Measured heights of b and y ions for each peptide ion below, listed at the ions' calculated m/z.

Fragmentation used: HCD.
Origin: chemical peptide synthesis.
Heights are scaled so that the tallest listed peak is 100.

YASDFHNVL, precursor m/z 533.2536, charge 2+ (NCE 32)
132.1019 21 y1
231.1703 9 y2
235.1077 100 b2
322.1397 7 b3
418.1721 5 b7^2+
482.2722 39 y4
629.3406 22 y5
721.2940 7 b6
744.3675 15 y6
831.3995 74 y7
835.3369 22 b7
902.4366 35 y8
934.4053 9 b8

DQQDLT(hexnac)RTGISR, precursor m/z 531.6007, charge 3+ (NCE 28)
175.1190 1 y1
244.0928 21 b2
372.1514 1 b3
497.2698 6 y7^2+
553.8118 17 y8^2+
611.3253 41 y9^2+
675.3546 100 y10^2+

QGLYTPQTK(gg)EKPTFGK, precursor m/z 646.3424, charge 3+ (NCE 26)
147.1128 4 y1
186.0873 3 b2
204.1343 2 y2
299.1714 8 b3
351.2027 1 y3
524.7929 1 y8^2+
549.3031 5 y5
575.3168 4 y9^2+
639.3461 2 y10^2+
677.3981 2 y6
687.8724 100 y11^2+
738.3963 39 y12^2+
806.4407 3 y7
819.9279 29 y13^2+
867.4465 2 b14^2+
876.4700 8 y14^2+
895.9572 2 b15^2+
904.9807 8 y15^2+
1048.5786 2 y8
1149.6262 3 y9

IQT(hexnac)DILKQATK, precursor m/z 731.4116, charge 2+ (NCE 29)
147.1128 32 y1
242.1499 100 b2
248.1605 35 y2
447.2562 12 y4
575.3511 32 y5
688.4352 41 y6
801.5193 32 y7
916.5462 41 y8

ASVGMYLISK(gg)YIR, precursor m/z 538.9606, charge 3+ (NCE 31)
159.0764 27 b2
175.1190 17 y1
288.2030 11 y2
315.1663 4 b4
347.2057 2 y4^2+
390.7218 13 y5^2+
446.2068 1 b5
447.2638 10 y6^2+
451.2664 22 y3
503.8058 7 y7^2+
585.3375 16 y8^2+
609.2701 2 b6
650.8577 6 y9^2+
679.3685 18 y10^2+
693.4042 19 y4
722.3542 2 b7
728.9026 7 y11^2+
772.4187 3 y12^2+
780.4363 100 y5
893.5203 66 y6
1006.6044 34 y7
1169.6677 14 y8
1357.7296 2 y10

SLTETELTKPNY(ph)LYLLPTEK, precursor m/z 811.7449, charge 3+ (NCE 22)
147.1128 3 y1
201.1234 36 b2
302.1711 13 b3
431.2137 10 b4
432.2473 4 y7^2+
474.2558 35 y4
532.2613 9 b5
587.3399 23 y5
661.3039 10 b6
700.4240 26 y6
715.8520 34 y11^2+
729.3316 32 b12^2+
774.3880 13 b7
779.8995 33 y12^2+
785.8737 19 b13^2+
830.4233 41 y13^2+
863.4873 38 y7
867.4053 21 b14^2+
875.4357 15 b8
886.9653 34 y14^2+
923.9473 16 b15^2+
951.4866 36 y15^2+
976.5714 6 y8
980.4894 17 b16^2+
1002.0105 68 y16^2+
1003.5306 10 b9
1066.5317 32 y17^2+
1117.0557 100 y18^2+

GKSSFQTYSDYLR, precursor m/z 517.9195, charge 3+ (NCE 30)
137.0815 2 b3^2+
175.1190 10 y1
186.1237 10 b2
288.2030 6 y2
318.1610 3 b6^2+
360.1878 4 b4
368.6848 3 b7^2+
408.6980 2 y6^2+
451.2664 27 y3
507.2562 8 b5
551.2460 3 b10^2+
566.2933 27 y4
635.3148 12 b6
653.3253 100 y5
736.3624 12 b7
816.3887 32 y6
899.4258 4 b8
917.4363 22 y7

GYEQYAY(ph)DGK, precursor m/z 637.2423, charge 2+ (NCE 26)
147.1128 4 y1
204.1343 16 y2
221.0921 52 b2
319.1612 16 y3
350.1347 23 b3
398.6493 8 y6^2+
462.6786 4 y7^2+
478.1932 10 b4
527.1999 10 y8^2+
562.1909 41 y4
608.7316 5 y9^2+
633.2280 86 y5
641.2566 12 b5
712.2937 4 b6
796.2913 100 y6
924.3499 10 y7
1053.3925 23 y8
1070.3503 2 b8

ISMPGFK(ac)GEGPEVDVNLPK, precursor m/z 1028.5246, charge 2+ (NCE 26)
201.1234 2 b2
244.1656 20 y2
357.2496 3 y3
471.2926 5 y4
570.3610 5 y5
633.3065 2 b6
685.3879 5 y6
712.3750 1 y13^2+
784.4564 2 y7
785.9092 2 y14^2+
803.4120 4 b7
862.9464 100 y16^2+
928.4666 15 y17^2+
989.4761 2 b9
1010.5517 6 y9
1067.5731 13 y10
1196.6157 4 y11
1253.6372 21 y12
1423.7427 7 y13
1627.8326 1 y15
1724.8854 3 y16

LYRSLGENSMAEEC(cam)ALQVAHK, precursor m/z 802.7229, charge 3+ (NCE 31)
147.1128 34 y1
284.1717 61 y2
355.2088 60 y3
383.7321 7 y7^2+
454.2773 57 y4
463.7475 27 y8^2+
467.2431 13 b8^2+
510.7591 76 b9^2+
582.3358 51 y5
592.7900 12 y10^2+
611.7979 13 b11^2+
628.3086 13 y11^2+
633.3719 15 b5
676.3192 13 b12^2+
695.4199 75 y6
740.8405 13 b13^2+
766.4570 75 y7
794.3663 39 y14^2+
819.4359 39 b7
926.4877 85 y8
933.4789 46 b8
1020.5109 100 b9
1055.5303 84 y9
1151.5514 61 b10
1184.5729 70 y10
1222.5885 57 b11
1255.6100 70 y11
1351.6311 30 b12